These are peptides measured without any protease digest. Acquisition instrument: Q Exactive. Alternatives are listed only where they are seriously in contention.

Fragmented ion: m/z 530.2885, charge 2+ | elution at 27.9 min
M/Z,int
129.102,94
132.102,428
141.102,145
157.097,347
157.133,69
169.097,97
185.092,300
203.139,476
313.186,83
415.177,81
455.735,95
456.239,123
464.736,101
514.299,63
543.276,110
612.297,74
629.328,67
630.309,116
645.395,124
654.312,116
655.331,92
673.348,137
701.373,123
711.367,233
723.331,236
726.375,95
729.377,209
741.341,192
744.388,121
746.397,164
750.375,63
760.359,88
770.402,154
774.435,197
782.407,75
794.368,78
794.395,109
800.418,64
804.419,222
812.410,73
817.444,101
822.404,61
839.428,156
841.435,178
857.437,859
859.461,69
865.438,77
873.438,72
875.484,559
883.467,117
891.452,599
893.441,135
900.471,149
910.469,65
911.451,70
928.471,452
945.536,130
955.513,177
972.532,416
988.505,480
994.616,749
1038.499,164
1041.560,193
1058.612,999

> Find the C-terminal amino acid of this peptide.
That is leucine or isoleucine (L/I).

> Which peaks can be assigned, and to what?
y1 +L = 132.102, y2 +A = 203.139, y6 = 645.395, y7 +E = 774.435, y8 +T = 875.484, y9 +P = 972.532, b2 +SP = 185.092, b4 +TE = 415.177, b5 +K = 543.276, b6 +S = 630.309, b7 +V = 729.377, b8 +Q = 857.437, b9 +A = 928.471, b9^2 = 464.736, y3-18 = 313.186, y9-17 = 955.513, b6-18 = 612.297, b7-18 = 711.367, b8-18 = 839.428, b9-18 = 910.469, b9-17 = 911.451, b9-18^2 = 455.735, a2 = 157.097

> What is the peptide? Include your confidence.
{"SPTEKSVQAL": "very strong, 99%"}

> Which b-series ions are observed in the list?
b2, b4, b5, b6, b7, b8 and b9.

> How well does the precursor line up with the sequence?
The calculated m/z comes out at 530.2877, for an error of +1.6 ppm.